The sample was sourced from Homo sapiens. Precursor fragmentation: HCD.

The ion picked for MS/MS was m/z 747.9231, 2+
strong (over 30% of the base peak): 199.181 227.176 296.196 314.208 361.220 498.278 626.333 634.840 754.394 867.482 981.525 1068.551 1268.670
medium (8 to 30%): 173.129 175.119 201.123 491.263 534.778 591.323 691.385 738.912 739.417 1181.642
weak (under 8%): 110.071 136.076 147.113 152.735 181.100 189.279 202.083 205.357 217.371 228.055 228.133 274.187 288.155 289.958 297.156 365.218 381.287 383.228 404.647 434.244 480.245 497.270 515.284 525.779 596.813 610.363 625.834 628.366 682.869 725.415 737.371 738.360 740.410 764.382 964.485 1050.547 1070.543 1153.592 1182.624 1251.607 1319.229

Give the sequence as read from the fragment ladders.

The precursor has m/z 747.9231 and charge 2+, which gives a neutral mass of 1493.832 Da.

The y series is read from the C-terminus and starts from water plus a proton (19.018):
y1 175.119: +156.101 = R
y2 274.187: +99.068 = V
y3 361.220: +87.033 = S
y4 498.278: +137.058 = H
y5 626.333: +128.055 = Q
y6 754.394: +128.061 = Q
y7 867.482: +113.088 = L/I
y8 981.525: +114.043 = N
y9 1068.551: +87.026 = S
y10 1181.642: +113.091 = L/I
y11 1268.670: +87.028 = S
Last y ion to MH+: 226.17 = a mass that would fit L/I + L/I

b ladder, read from the N-terminal end, beginning with a proton (1.007):
b2 227.176: +226.169 = a mass that would fit L/I + L/I
b3 314.208: +87.032 = S
b ion 628.366: +314.158 = possibly K + W (order not shown)

Together the steps give [gap 226.169]SLSNLQQHSVR, with each open stretch written as its mass. Mass does not tell L from I, so L stands for either.

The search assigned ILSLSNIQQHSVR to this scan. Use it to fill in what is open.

226.169: IL, 226.168 by calculation
Calculated mass 1493.831 Da; observed 1493.832 Da.

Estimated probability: 99%
Fragment assignments: y(9) 1068.55; y(11) 1268.67; y(6) 754.39; y(11)²⁺ 634.84; a(2) 199.18; y(8) 981.53; y(5) 626.33; b(2) 227.18; b(3)-H2O 296.20; b(3) 314.21; y(7) 867.48; y(4) 498.28; y(3) 361.22; y(10) 1181.64; y(10)²⁺ 591.32; y(9)²⁺ 534.78; y(12)²⁺ 691.39; prec-NH3²⁺ 739.42; y(1) 175.12; internal LS-CO 173.13; prec-H2O²⁺ 738.91; internal LS 201.12; y(8)²⁺ 491.26; y(11)-H2O²⁺ 625.83; y(6)-NH3 737.37; y(12)-NH3²⁺ 682.87; b(6)-H2O 610.36; y(2) 274.19; b(6) 628.37; y(9)-H2O 1050.55; internal SLS 288.16; y(9)-H2O²⁺ 525.78; internal SN 202.08; y(8)-NH3 964.49; imm. H 110.07; y(7)²⁺ 434.24; internal NI 228.13